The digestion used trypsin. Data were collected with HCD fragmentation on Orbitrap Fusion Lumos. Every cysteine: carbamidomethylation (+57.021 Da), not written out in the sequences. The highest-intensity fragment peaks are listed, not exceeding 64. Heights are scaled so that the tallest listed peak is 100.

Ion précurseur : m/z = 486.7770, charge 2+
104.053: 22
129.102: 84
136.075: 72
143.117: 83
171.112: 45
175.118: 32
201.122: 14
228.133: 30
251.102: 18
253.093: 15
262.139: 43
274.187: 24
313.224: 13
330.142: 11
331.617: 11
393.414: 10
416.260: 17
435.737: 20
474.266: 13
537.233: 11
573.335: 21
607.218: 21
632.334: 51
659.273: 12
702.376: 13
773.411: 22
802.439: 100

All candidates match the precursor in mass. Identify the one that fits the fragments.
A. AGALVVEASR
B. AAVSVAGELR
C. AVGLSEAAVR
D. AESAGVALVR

Candidate C, AVGLSEAAVR. Matched b and y ion counts: 1 for A, 2 for B, 7 for C and 2 for D.

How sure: 99%
Peaks accounted for:
mz,ion
175.118,y1+
274.187,y2+
416.260,y4+
632.334,y6+
802.439,y8+
171.112,b2+
228.133,b3+
143.117,a2+
201.122,LS internal